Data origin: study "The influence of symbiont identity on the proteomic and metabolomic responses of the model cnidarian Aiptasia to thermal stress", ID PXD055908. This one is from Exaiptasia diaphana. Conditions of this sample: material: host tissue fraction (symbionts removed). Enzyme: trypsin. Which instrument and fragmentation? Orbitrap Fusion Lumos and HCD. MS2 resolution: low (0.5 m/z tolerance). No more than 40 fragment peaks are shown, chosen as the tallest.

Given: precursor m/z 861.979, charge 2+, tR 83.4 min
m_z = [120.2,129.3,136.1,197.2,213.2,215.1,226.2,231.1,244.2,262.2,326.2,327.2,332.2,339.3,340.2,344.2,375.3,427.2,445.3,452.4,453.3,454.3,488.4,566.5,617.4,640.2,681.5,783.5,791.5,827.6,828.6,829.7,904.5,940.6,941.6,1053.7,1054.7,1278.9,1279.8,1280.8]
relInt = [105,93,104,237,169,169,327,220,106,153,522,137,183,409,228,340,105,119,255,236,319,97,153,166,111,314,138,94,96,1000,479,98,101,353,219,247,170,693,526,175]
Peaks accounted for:
262.2 → y(2)+ +DK
375.3 → y(3)+ +I
488.4 → y(4)+ +L
617.4 → y(5)+ +E
827.6 → y(7)+ +PL
940.6 → y(8)+ +L
1053.7 → y(9)+ +L
1278.9 → y(11)+ +PQ
640.2 → y(11)++
215.1 → b(2)+ +[Acetyl]-AT
344.2 → b(3)+ +E
445.3 → b(4)+ +T
783.5 → b(7)+ +PQL
129.3 → y(1)-H2O+
244.2 → y(2)-H2O+
681.5 → y(12)-H2O++
197.2 → b(2)-H2O+
326.2 → b(3)-H2O+
427.2 → b(4)-H2O+
828.6 → y(7)+ isotope
941.6 → y(8)+ isotope
1054.7 → y(9)+ isotope
1279.8 → y(11)+ isotope
Peptide matches:
- [Acetyl]-ATETPQLLPLELIDK: 99%
PTMs: acetylation on the N-terminus
Chemical formula: C78H131N17O26
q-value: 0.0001
From protein: U6 snRNA-associated Sm-like protein LSm5 (LSM5, A0A913XKV9)
Organism: Exaiptasia diaphana